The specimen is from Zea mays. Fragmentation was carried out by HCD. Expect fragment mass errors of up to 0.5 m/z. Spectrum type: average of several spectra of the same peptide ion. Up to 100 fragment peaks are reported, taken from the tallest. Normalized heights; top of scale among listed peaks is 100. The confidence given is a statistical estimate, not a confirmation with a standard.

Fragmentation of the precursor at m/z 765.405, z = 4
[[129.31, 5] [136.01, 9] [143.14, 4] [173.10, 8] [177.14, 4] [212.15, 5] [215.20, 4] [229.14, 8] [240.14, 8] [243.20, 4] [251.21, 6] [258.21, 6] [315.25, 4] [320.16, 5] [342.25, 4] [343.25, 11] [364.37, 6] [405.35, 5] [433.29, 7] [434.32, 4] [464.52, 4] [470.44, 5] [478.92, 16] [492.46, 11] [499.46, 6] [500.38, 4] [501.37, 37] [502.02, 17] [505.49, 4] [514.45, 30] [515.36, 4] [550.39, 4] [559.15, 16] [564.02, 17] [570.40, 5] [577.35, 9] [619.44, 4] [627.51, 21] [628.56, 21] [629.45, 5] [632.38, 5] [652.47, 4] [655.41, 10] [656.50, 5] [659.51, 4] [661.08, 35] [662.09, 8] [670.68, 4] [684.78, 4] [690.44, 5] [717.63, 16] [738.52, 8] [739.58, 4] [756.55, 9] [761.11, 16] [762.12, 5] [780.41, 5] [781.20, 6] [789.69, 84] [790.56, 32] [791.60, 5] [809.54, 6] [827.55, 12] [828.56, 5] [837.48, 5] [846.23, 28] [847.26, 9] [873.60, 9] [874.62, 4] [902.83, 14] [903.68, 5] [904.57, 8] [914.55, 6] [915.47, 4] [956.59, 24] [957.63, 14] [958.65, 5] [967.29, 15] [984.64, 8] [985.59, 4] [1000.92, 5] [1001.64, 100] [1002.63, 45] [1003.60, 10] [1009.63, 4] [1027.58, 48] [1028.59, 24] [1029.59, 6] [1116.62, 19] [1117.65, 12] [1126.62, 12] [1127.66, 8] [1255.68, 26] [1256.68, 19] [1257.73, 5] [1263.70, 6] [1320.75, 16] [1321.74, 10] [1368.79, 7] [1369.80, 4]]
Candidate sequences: {"IHLQYTAEAVELLGSLGFDPNYGARPVK": "almost certain, 99%"}
Mods: none
Chemical formula: C140H216N36O41
Calculated mass: 3057.5924 Da
Intensity explained: 77%
Cleavages seen: 23 of 27
Residues whose order the peaks leave open: I1-H2, G14-S15, P26-K28
Peaks accounted for: 136.01 imm Y, 229.14 y2-NH3, 251.21 b2, 343.25 y3, 364.37 b3, 478.92 b8 2+, 492.46 b4, 499.46 y4, 501.37 y9 2+, 514.45 b9 2+, 559.15 y10 2+, 564.02 b10 2+, 570.40 y5, 627.51 y6, 628.56 b11 2+, 632.38 y11 2+, 655.41 b5, 656.50 b5 isotope, 661.08 y12 2+, 717.63 y13 2+, 738.52 b6-H2O, 739.58 b6-H2O isotope, 756.55 b6, 789.69 y15 2+, 790.56 y7, 791.60 y7 isotope, 809.54 b7-H2O, 827.55 b7, 828.56 b7 isotope, 846.23 y16 2+, 902.83 y17 2+, 904.57 y8, 956.59 b8, 957.63 b8 isotope, 967.29 y18 2+, 984.64 y9-NH3, 985.59 y9-NH3 isotope, 1001.64 y9, 1002.63 y9 isotope, 1009.63 b9-H2O, 1027.58 b9, 1028.59 b9 isotope, 1116.62 y10, 1117.65 y10 isotope, 1126.62 b10, 1127.66 b10 isotope, 1255.68 b11, 1256.68 b11 isotope, 1263.70 y11, 1320.75 y12, 1321.74 y12 isotope, 1368.79 b12, 1369.80 b12 isotope